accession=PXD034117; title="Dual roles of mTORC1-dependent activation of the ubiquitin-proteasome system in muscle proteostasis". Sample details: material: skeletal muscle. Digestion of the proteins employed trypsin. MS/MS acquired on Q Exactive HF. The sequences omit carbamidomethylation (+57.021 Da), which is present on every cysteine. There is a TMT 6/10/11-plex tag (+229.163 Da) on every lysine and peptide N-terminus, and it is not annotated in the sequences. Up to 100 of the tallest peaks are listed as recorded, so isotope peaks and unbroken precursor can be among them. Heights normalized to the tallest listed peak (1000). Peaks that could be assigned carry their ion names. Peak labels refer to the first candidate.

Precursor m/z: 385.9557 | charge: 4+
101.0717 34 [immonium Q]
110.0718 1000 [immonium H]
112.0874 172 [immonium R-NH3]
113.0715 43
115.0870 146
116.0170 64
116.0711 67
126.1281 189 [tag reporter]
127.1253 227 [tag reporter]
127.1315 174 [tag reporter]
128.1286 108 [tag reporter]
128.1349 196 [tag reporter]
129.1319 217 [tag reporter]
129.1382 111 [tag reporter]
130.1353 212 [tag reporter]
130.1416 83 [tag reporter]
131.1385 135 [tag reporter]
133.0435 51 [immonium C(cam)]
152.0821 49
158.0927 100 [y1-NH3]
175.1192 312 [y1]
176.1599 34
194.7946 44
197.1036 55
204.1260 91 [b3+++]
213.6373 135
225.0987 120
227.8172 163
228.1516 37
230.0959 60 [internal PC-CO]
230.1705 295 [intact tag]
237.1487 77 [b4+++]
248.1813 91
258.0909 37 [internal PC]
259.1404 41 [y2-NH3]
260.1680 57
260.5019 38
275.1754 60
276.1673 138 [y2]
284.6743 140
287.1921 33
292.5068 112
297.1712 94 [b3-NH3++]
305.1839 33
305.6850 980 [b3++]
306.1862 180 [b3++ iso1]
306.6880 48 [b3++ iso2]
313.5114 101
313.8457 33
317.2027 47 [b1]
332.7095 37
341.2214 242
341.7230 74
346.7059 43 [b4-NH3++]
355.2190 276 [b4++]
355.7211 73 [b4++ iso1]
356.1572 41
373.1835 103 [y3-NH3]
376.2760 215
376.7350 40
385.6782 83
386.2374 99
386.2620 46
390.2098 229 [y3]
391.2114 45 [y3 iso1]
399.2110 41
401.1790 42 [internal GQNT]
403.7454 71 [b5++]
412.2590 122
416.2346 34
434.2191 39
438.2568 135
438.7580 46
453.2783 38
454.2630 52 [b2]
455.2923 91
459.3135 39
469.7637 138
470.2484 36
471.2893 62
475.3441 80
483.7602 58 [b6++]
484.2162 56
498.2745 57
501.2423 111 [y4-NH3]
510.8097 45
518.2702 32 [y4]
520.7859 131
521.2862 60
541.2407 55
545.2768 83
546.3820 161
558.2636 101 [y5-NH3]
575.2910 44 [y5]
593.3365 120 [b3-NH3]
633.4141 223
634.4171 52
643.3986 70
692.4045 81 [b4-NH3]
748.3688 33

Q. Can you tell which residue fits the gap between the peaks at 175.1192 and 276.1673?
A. That is a gap of 101.0481, so it matches threonine (T) (residue mass 101.0477).

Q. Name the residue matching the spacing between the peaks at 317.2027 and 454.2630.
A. Taking the difference yields 137.0603, in agreement with histidine (H), residue mass 137.0589.

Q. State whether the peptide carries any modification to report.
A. Modifications to report: none.

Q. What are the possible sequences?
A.
- SHRVPCGQNTR | 0.99

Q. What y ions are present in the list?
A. y1, y2, y3, y4 and y5.

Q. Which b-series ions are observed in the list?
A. b1, b2, b3, b4, b5 and b6.

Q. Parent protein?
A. Titin (Ttn, A2ASS6), residues 34171 to 34181.

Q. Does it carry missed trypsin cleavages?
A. Missed sites: 1, after R3.